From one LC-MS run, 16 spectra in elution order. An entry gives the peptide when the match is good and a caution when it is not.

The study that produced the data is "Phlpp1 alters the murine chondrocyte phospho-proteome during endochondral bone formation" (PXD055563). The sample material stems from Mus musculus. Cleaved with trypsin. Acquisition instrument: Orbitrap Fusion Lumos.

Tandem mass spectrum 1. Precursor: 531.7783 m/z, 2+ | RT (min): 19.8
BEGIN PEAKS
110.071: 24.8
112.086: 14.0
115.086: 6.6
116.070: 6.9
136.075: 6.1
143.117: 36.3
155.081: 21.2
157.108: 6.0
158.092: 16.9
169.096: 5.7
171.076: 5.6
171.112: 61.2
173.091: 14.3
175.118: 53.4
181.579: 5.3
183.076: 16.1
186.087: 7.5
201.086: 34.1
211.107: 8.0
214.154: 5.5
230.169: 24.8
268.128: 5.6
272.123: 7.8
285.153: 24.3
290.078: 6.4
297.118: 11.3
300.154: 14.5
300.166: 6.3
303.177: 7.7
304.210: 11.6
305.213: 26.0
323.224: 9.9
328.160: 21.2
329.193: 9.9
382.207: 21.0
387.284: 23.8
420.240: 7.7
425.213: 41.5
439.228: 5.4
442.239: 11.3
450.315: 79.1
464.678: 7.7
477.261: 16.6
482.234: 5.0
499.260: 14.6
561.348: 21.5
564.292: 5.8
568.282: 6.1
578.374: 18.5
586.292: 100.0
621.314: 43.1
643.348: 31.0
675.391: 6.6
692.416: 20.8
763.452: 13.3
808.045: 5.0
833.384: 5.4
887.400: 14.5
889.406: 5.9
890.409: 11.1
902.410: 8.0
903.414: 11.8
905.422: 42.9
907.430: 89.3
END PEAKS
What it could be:
1) (+304.21)-GDSGPP(+15.99)GR, 70%
Matched peaks:
y6	586.292
y1	175.118
b4	621.314
y4-NH3	425.213
cleaved tag	305.213
y3-NH3	328.160
y1-NH3	158.092
b2	477.261
y5	499.260
immonium R-NH3	112.086
y4	442.239
y6-H2O	568.282
y1-H2O	157.108
b3	564.292
internal-GPP(+15.99)	268.128
y5-NH3	482.234

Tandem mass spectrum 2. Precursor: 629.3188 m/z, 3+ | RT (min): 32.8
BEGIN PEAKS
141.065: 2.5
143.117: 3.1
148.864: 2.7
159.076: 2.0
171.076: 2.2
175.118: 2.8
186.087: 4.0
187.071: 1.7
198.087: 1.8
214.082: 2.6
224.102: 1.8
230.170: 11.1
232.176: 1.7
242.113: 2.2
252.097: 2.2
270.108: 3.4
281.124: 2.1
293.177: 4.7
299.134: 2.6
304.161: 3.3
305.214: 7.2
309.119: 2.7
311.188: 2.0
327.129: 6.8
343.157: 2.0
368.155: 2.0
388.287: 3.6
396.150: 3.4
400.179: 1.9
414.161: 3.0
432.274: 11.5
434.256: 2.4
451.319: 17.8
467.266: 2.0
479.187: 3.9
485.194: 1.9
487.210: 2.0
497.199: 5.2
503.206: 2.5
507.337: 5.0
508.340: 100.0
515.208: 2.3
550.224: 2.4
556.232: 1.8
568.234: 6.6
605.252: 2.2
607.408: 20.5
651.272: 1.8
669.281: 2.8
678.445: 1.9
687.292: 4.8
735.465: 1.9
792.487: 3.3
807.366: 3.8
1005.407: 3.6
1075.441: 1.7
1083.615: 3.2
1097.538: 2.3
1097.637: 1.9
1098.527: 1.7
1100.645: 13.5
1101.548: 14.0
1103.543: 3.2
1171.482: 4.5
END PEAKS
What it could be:
1) EGTGSTATSSGSAGGAVGK(+304.21), 90%
PTMs: a TMTpro tag on K19
Matched peaks:
y2	508.340
y3	607.408
y1	451.319
cleaved tag	305.214
b4-H2O	327.129
b8-H2O	687.292
internal-AGG	186.087
b12-H2O	1005.407
b3-H2O	270.108
y6	792.487
b5-H2O	414.161
b6-H2O	515.208
a2	159.076
y8-NH3(2+)	467.266
y4	678.445
y5	735.465
b2	187.071

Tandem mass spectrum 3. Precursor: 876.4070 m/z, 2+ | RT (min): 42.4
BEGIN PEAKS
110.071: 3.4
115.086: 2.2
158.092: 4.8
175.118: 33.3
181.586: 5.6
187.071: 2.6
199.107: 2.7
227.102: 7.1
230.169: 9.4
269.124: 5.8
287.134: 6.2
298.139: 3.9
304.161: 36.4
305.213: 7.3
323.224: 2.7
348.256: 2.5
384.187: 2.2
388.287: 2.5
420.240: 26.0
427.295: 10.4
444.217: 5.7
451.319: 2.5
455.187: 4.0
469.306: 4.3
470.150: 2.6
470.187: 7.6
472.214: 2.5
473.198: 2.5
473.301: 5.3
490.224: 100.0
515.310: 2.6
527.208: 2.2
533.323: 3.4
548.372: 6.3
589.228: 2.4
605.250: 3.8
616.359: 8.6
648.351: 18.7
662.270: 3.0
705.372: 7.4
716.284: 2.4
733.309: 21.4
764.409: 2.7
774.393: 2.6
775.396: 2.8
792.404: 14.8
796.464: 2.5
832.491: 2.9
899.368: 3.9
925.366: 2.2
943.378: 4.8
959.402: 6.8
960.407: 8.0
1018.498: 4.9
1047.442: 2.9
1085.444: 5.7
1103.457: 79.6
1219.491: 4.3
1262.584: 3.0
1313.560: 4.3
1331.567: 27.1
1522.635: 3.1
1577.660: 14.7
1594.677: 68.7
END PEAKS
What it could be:
1) (+304.21)-DLDGSPEAGDGEER as its M+1 isotope, 99%
PTMs: a TMTpro tag on the N-terminus
Species: Mus musculus
Matched peaks:
y4	490.224
y11	1103.457
y2	304.161
y1	175.118
y13	1331.567
b1	420.240
y7	733.309
b3	648.351
b5	792.404
y9+i	960.407
internal-PEAGD	470.187
b4	705.372
cleaved tag	305.213
internal-PE	227.102
y9	959.402
y2-NH3	287.134
y11-H2O	1085.444
b7	1018.498
y1-NH3	158.092
y13-H2O	1313.560
internal-PEA	298.139
y5	605.250
b2	533.323
y6	662.270
b5-H2O+i	775.396
a5	764.409
internal-PE-CO	199.107
b5-H2O	774.393
internal-GE	187.071
b2-H2O	515.310
y4-H2O	472.214
y4-NH3	473.198
y7-NH3	716.284
internal-PEAGDG	527.208

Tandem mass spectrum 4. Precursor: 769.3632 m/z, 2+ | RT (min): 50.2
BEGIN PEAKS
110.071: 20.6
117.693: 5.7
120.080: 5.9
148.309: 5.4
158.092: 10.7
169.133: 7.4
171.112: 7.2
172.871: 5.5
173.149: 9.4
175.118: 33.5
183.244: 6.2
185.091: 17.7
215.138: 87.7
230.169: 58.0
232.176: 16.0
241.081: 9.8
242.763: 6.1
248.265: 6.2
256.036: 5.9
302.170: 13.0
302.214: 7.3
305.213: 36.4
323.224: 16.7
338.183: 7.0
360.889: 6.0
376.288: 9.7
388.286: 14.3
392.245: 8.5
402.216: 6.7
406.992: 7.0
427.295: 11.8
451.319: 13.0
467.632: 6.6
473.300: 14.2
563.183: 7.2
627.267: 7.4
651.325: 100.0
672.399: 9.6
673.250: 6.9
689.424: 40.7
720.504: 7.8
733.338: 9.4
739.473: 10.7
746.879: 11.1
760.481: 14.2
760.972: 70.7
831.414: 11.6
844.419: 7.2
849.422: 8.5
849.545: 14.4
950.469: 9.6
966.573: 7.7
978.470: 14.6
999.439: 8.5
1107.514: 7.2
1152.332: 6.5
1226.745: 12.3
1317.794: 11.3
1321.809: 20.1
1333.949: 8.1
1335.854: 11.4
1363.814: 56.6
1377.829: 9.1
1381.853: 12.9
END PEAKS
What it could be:
1) (+304.21)-SSGDPTEEESPV, 99%
PTMs: a TMTpro tag on the N-terminus
Species: Mus musculus
Peptide ends: one end was not made by the enzyme
Matched peaks:
b4	651.325
y2	215.138
cleaved tag	305.213
b7	978.470
y3	302.170
b6-H2O	831.414
a7	950.469
b1	392.245
b6	849.422
b8	1107.514

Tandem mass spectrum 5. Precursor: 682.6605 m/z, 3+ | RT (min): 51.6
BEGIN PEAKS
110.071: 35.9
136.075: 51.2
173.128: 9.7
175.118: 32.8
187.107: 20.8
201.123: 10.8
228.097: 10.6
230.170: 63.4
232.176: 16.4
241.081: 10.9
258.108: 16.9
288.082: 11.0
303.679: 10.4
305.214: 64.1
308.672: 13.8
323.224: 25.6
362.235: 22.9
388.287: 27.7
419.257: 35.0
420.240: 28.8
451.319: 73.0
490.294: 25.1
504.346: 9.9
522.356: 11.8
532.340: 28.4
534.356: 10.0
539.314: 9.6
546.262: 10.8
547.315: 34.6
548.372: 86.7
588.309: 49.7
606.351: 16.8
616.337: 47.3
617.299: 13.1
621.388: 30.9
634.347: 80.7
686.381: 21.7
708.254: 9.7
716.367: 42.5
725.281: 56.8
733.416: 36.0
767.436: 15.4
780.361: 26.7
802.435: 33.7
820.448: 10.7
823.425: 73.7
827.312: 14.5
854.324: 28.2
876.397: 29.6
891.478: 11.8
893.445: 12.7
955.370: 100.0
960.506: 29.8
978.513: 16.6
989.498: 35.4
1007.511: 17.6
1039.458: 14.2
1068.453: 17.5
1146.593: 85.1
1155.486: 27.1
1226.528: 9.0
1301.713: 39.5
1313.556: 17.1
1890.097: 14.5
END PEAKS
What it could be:
1) (+304.21)-GQGSVSASITEGQQNEQ, carrying a sodium ion in place of a proton (+21.982 Da) at an undetermined site, 90%
Species: Mus musculus
Matched peaks:
y8	955.370
b4	634.347
cleaved tag	305.214
y6	725.281
b4-H2O	616.337
b5	733.416
b3	547.315
b6-H2O	802.435
b8-H2O	960.506
y7	854.324
y10	1155.486
b2	490.294
b1	362.235
y9	1068.453
y12	1313.556
a4	606.351
b8	978.513
b7	891.478
b6	820.448
y6-NH3	708.254
y11	1226.528

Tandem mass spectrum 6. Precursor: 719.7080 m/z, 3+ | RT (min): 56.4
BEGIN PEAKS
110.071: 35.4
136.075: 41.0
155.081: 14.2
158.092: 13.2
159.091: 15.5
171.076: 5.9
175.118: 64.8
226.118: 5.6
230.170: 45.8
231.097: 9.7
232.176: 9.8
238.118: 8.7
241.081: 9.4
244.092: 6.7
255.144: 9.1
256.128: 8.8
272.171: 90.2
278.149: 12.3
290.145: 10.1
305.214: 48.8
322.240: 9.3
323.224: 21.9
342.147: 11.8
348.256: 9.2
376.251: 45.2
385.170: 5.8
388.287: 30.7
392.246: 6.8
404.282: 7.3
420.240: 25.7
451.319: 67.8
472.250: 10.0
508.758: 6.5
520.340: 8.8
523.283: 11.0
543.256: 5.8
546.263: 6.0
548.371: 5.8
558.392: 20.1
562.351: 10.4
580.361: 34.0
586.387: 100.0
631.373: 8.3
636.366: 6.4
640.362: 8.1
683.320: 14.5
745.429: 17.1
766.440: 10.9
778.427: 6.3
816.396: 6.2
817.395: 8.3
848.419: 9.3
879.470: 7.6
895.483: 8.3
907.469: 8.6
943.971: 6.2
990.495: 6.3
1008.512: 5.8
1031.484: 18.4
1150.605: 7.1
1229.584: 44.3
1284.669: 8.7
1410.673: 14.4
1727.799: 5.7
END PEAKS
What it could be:
1) (+304.21)-APLPPM(+15.99)PTSQGAAQGQER as its M+1 isotope, 50%
2) (+304.21)-APLP(+15.99)PMPTSQGAAQGQER as its M+1 isotope, 10%
3) (+304.21)-APLPP(+15.99)MPTSQGAAQGQER as its M+1 isotope, 10%
Matched peaks for the first candidate:
b3	586.387
y1	175.118
cleaved tag	305.214
b1	376.251
y12	1229.584
a3	558.392
y10	1031.484
y1-NH3	158.092
internal-PPM(+15.99)	342.147
a1	348.256
y8+i	817.395
y8	816.396

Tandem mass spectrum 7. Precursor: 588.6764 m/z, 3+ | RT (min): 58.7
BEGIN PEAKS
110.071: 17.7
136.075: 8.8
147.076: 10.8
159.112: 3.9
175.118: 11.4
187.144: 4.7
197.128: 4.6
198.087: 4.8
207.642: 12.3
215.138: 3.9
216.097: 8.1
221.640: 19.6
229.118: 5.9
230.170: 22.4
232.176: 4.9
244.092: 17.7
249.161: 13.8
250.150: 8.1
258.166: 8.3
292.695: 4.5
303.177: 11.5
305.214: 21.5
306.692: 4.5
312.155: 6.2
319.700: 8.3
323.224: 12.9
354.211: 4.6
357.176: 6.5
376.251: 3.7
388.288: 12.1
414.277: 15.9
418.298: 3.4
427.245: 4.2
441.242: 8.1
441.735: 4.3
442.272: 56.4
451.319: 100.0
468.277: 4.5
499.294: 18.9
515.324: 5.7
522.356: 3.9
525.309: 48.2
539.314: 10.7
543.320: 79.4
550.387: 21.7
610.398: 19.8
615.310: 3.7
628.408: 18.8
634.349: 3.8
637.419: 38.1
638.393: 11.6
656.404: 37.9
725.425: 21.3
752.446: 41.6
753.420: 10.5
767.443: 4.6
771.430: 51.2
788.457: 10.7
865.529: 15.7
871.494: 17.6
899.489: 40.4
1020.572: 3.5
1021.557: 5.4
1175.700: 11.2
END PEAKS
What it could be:
1) (+304.21)-HTLN(+0.98)QIDSVK(+304.21), 99%
PTMs: a TMTpro tag on the N-terminus, deamidation on N4 and a TMTpro tag on K10
Species: Bos taurus
Matched peaks:
y1	451.319
b2	543.320
b1	442.272
b4	771.430
b2-H2O	525.309
y4	752.446
b5	899.489
y3	637.419
b3	656.404
y2	550.387
cleaved tag	305.214
b1(2+)	221.640
a3	628.408
immonium H	110.071
internal-N(+0.98)Q	244.092
a5	871.494
a1	414.277
y5	865.529
b3-H2O	638.393
b4-H2O	753.420
b3-H2O(2+)	319.700
internal-N(+0.98)Q-CO	216.097
b5-H2O(2+)	441.242
internal-LN(+0.98)Q	357.176
internal-LN(+0.98)	229.118
a2	515.324
internal-TL-CO	187.144
internal-TL-H2O	197.128
b5-NH3(2+)	441.735
internal-TL	215.138

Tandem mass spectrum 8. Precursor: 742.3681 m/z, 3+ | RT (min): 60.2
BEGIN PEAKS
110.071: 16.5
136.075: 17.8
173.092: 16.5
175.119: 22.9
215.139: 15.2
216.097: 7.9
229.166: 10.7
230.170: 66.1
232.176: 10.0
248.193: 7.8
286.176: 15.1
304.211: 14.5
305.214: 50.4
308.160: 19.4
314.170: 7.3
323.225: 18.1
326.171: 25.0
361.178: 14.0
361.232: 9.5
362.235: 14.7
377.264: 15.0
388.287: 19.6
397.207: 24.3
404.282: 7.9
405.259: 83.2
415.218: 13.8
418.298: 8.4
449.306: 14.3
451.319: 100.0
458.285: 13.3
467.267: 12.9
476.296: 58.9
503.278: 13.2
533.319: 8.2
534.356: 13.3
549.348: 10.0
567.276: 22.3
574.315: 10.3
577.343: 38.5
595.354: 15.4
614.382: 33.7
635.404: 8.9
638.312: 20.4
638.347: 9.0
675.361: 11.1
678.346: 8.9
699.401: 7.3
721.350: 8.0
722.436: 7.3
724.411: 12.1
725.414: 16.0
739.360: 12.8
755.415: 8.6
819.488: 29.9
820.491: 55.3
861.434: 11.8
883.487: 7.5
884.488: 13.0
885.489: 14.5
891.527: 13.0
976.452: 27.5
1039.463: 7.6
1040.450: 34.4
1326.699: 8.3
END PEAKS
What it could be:
1) (+304.21)-M(+15.99)DATAN(+0.98)DITNDQYK(+304.21), 55%
2) (+304.21)-M(+15.99)DATANDITN(+0.98)DQYK(+304.21), 20%
Matched peaks for the first candidate:
y1	451.319
cleaved tag	305.214
b7	1040.450
y2	614.382
b7-CH4SO	976.452
b2	567.276
b3	638.312
immonium Y	136.075
y3-NH3	725.414
b2-CH4SO	503.278
b4	739.360
b4-CH4SO	675.361
b3-CH4SO	574.315
b4-H2O	721.350

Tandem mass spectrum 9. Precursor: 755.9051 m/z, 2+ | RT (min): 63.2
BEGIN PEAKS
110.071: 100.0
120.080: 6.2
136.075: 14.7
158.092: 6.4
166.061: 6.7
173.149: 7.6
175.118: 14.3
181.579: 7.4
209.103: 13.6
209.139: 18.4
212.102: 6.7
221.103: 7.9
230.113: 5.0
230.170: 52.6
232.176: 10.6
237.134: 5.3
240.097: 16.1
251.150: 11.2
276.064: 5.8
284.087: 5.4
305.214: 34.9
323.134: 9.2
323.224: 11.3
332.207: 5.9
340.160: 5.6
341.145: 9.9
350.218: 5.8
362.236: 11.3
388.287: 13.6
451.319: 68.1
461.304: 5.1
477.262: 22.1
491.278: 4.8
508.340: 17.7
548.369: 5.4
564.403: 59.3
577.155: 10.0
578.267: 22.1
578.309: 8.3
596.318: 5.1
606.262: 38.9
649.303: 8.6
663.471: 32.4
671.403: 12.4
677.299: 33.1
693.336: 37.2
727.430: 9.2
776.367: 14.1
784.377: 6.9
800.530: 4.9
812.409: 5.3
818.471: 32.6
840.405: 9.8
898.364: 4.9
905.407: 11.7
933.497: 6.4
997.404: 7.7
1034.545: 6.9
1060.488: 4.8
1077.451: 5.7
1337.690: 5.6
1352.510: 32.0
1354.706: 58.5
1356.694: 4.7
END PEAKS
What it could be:
1) (+304.21)-GDTN(+0.98)FYGK(+304.21), 99%
PTMs: a TMTpro tag on the N-terminus, deamidation on N4 and a TMTpro tag on K8
Species: Mus musculus
Matched peaks:
y1	451.319
b4	693.336
cleaved tag	305.214
y4	818.471
b2	477.262
y2	508.340
immonium Y	136.075
y3	671.403
b1	362.236
b5	840.405
b3	578.309
y6	1034.545
y5	933.497
immonium F	120.080
a5	812.409
b7	1060.488

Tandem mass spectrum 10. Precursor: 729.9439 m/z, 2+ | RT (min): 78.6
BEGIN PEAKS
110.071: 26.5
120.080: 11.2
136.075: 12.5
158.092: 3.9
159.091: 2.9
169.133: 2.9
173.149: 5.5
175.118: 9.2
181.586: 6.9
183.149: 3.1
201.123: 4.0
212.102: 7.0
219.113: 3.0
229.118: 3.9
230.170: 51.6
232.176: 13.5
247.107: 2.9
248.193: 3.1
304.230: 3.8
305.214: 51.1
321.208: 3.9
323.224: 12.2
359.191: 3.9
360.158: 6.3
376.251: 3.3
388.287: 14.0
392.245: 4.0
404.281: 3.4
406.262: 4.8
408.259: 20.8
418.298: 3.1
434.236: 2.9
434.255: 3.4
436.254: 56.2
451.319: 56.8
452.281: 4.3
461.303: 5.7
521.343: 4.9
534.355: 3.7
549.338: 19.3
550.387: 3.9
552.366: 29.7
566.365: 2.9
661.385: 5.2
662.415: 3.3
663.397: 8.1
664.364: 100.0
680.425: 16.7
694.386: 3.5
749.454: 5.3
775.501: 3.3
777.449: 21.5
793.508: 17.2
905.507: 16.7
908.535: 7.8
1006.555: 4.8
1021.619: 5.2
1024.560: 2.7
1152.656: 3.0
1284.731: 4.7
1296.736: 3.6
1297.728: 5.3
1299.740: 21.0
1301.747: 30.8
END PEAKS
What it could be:
1) (+304.21)-MIDIQTK(+304.21) as its M+2 isotope, 99%
PTMs: a TMTpro tag on the N-terminus and a TMTpro tag on K7
Species: Mus musculus
Matched peaks:
b3	664.364
y1	451.319
b1	436.254
cleaved tag	305.214
y2	552.366
b4	777.449
a1	408.259
b2	549.338
y4	793.508
y3	680.425
b5	905.507
y3-NH3	663.397
y5	908.535
a4	749.454
y6	1021.619
a2	521.343
b6	1006.555
internal-ID-CO	201.123
internal-ID	229.118
y2-H2O	534.355
y3-H2O	662.415
y4-H2O	775.501

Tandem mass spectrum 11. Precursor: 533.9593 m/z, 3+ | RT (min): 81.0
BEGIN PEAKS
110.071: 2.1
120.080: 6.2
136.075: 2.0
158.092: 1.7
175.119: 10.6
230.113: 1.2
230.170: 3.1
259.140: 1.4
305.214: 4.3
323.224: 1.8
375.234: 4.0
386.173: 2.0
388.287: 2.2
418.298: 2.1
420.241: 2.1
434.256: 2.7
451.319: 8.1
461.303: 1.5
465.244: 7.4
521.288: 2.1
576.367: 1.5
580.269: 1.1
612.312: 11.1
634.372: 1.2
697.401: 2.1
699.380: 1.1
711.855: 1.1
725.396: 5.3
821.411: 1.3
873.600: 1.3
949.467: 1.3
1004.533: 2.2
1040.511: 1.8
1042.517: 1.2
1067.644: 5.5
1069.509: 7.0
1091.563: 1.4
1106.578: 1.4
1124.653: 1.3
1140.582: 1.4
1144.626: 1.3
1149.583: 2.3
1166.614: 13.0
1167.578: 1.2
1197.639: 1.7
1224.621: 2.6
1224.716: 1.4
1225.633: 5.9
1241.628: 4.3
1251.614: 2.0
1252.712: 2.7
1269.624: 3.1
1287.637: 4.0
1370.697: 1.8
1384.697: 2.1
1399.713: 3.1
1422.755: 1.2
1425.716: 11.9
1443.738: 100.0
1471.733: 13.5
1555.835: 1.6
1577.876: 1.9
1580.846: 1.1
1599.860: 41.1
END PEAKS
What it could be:
1) (+304.21)-ESLQQLAEVTR, carrying a sodium ion in place of a proton (+21.982 Da) at an undetermined site, 40%
Matched peaks:
precursor	1599.860
y10	1166.614
y1	175.119
b8	1225.633
cleaved tag	305.214
y3	375.234
b1	434.256
y10-NH3	1149.583
b2	521.288
a8	1197.639
y1-NH3	158.092
y2-NH3	259.140
y7-NH3	821.411
y8-NH3	949.467
b3	634.372
y5-NH3	580.269

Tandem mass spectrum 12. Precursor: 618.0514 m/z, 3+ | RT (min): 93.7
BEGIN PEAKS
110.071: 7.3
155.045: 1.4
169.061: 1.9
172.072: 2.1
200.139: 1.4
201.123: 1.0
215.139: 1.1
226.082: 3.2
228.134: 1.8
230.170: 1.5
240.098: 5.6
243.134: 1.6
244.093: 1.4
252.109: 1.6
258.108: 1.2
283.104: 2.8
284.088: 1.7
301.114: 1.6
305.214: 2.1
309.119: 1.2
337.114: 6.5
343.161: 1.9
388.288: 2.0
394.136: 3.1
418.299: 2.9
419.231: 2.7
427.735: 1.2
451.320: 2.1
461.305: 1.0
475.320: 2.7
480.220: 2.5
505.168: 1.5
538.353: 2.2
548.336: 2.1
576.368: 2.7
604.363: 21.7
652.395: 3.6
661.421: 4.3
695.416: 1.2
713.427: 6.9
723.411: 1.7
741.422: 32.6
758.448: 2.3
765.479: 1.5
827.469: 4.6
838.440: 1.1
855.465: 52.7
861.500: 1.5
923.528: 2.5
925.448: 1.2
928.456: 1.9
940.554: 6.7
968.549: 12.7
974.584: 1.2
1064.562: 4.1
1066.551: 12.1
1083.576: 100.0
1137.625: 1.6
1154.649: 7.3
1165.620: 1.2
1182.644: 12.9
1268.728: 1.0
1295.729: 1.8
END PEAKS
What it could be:
1) LK(+304.21)DLEALLNSK(+304.21), 85%
PTMs: a TMTpro tag on K2 and a TMTpro tag on K11
Species: Mus musculus
Matched peaks:
b3	661.421
y3	652.395
y2	538.353
y1	451.320
cleaved tag	305.214
y4	765.479
b6	974.584

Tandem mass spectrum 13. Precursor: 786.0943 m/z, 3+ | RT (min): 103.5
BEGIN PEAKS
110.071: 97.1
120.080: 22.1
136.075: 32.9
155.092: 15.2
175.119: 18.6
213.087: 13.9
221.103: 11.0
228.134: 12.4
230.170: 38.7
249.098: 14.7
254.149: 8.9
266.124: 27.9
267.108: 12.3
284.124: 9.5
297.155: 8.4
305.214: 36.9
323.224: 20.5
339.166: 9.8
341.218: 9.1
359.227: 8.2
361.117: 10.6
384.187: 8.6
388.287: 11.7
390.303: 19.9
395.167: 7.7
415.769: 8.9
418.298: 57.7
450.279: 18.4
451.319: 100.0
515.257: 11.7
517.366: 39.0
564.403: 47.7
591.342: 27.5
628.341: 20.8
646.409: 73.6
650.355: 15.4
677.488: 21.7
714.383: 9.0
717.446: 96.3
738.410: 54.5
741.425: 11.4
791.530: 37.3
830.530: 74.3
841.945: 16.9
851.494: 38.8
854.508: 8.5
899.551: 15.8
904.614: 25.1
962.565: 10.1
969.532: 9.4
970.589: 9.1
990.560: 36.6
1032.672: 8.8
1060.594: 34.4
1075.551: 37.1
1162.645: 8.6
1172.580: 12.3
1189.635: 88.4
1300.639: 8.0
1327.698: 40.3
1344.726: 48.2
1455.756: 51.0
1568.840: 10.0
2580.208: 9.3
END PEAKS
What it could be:
1) (+304.21)-TNAFLVATSAPQAVLYNDR as its M+1 isotope, 70%
Matched peaks:
b4	738.410
b5	851.494
y9	1075.551
cleaved tag	305.214
immonium Y	136.075
b3	591.342
immonium F	120.080
y1	175.119

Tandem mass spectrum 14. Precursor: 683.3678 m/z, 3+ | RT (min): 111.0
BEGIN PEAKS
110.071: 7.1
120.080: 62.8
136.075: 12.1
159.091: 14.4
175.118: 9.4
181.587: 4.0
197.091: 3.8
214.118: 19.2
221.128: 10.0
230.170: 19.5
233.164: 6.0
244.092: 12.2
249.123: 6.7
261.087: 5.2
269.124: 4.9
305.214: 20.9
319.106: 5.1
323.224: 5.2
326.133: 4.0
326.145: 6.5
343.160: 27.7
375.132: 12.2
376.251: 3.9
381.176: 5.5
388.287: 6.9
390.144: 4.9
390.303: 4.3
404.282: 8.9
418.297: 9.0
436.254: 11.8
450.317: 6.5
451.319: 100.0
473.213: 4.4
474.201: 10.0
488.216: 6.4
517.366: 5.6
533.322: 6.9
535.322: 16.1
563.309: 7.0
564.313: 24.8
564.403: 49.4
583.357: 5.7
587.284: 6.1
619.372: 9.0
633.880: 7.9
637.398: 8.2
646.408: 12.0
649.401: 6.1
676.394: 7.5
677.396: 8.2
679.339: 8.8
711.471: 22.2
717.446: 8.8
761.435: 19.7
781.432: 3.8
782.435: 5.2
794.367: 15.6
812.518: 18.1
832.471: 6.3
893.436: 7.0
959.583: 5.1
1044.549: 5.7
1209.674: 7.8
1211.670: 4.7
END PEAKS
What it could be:
1) VNEMIIGGGM(+15.99)AFTFLK(+304.21), 99%
PTMs: oxidation on M10 and a TMTpro tag on K16
Species: Mus musculus
Matched peaks:
y1	451.319
immonium F	120.080
y2	564.403
b3	343.160
y3	711.471
cleaved tag	305.214
b2	214.118
y4	812.518
internal-NEM	375.132
internal-NE	244.092
internal-FT-CO	221.128
b4	474.201
internal-FT	249.123
internal-NEMI	488.216
b5	587.284
internal-GGGM(+15.99)	319.106
y5	959.583
b3-NH3	326.133
b2-NH3	197.091

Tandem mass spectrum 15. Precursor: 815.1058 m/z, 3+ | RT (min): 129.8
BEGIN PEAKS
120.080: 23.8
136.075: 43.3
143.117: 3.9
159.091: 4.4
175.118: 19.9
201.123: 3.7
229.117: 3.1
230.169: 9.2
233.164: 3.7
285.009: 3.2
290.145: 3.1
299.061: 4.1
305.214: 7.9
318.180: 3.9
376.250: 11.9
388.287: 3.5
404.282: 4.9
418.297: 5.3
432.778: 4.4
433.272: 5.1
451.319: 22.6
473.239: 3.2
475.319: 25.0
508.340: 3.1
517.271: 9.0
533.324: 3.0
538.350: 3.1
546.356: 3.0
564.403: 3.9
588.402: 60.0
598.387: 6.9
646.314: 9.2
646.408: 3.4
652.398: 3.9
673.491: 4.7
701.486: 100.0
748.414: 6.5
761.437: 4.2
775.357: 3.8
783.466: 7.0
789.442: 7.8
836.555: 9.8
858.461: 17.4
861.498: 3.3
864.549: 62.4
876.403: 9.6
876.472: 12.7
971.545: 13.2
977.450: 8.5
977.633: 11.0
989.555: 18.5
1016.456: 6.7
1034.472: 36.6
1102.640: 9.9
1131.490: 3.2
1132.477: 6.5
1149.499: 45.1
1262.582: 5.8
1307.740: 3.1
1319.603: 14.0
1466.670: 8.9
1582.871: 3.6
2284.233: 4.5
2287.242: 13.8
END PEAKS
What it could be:
1) (+304.21)-AVLLYIFGIN(+0.98)GTTEENLDR, 99%
PTMs: a TMTpro tag on the N-terminus and deamidation on N10
Species: Mus musculus
Matched peaks:
b4	701.486
b5	864.549
b3	588.402
y10	1149.499
immonium Y	136.075
y9	1034.472
b2	475.319
immonium F	120.080
y1	175.118
y12	1319.603
b1	376.250
b6	977.633
a5	836.555
y7	876.403
y5	646.314
y4	517.271
y13	1466.670
y8	977.450
cleaved tag	305.214
y9-H2O	1016.456
y10-NH3	1132.477
y11	1262.582
a4	673.491
internal-IFG	318.180
y6	775.357
internal-IN(+0.98)-CO	201.123
y10-H2O	1131.490
internal-IN(+0.98)	229.117
y2	290.145

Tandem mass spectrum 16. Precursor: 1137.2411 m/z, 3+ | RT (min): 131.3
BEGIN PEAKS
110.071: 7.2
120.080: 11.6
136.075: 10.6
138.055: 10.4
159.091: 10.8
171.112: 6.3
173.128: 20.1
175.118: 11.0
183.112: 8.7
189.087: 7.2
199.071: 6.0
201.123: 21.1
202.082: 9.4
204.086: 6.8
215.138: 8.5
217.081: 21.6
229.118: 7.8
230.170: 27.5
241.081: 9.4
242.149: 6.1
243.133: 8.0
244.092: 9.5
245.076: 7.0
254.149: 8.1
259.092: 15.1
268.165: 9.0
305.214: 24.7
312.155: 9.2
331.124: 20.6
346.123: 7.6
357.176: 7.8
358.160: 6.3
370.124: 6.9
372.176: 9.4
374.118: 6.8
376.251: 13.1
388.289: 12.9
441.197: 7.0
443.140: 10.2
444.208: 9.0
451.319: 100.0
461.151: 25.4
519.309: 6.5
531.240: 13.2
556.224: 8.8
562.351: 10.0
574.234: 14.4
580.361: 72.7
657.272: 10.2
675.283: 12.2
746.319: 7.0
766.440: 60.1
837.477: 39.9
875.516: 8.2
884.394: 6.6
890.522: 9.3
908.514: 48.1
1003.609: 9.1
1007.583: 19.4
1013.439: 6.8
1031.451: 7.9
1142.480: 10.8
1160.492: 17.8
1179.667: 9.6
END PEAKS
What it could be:
1) TVSNELEEEELATLSEEDIVTAVAAWEK(+304.21), 90%
PTMs: a TMTpro tag on K28
Species: Mus musculus
Matched peaks:
y1	451.319
y2	580.361
y3	766.440
y5	908.514
y4	837.477
internal-SEED	461.151
cleaved tag	305.214
internal-SE	217.081
b2	201.123
internal-SNE	331.124
a2	173.128
y6	1007.583
b10	1160.492
internal-EE	259.092
b5	531.240
immonium W	159.091
b10-H2O	1142.480
y2-H2O	562.351
y8	1179.667
internal-NE	244.092
internal-EE-H2O	241.081
internal-SN	202.082
internal-ELE	372.176
internal-SNEL	444.208
b2-H2O	183.112
internal-TL	215.138
internal-EL	243.133
b9	1031.451
internal-DI	229.118
internal-NEL	357.176
internal-SEE	346.123
internal-SE-CO	189.087
internal-ED	245.076
b9-H2O	1013.439
internal-EED	374.118
b8-H2O	884.394
internal-EDI	358.160
internal-AV	171.112
internal-AVA	242.149
internal-SE-H2O	199.071